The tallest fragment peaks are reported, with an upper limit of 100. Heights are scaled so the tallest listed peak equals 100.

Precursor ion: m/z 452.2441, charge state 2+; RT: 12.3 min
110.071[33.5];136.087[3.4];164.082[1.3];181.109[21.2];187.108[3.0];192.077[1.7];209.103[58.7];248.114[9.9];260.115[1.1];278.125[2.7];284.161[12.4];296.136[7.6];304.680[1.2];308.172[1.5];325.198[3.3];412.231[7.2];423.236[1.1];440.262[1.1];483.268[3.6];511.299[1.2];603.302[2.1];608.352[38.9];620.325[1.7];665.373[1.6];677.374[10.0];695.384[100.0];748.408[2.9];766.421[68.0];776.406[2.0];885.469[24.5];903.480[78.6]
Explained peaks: 187.108 (y2 +PA), 284.161 (y3 +P), 440.262 (y4 +R), 511.299 (y5 +A), 608.352 (y6 +P), 304.680 (y6²⁺), 695.384 (y7 +S), 766.421 (y8 +A), 209.103 (b2 +HA), 296.136 (b3 +S), 620.325 (b6 +PAR), 423.236 (y4-NH3), 677.374 (y7-H2O), 748.408 (y8-H2O), 278.125 (b3-H2O), 603.302 (b6-NH3), 181.109 (a2), 903.480 (prec), 325.198 (int(PAR)), 412.231 (int(SPAR)), 110.071 (H immonium)
Proposed sequence: HASPARPPA
Certainty: high, 99%
Formula: C39H62N14O11
Protein: Fibronectin type III domain-containing protein 1 (FNDC1, Q4ZHG4)
Location: 975-983
Species: Homo sapiens

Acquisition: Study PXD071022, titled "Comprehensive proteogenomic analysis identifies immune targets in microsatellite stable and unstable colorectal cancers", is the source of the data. The sample under study is from Homo sapiens. Sample details: material: primary tumor tissue (colon); clinical group: colorectal adenocarcinoma; extract: HLA class I peptides (W6/32 immunoprecipitation). Digestion enzyme: none used. Data were collected on Orbitrap Ascend.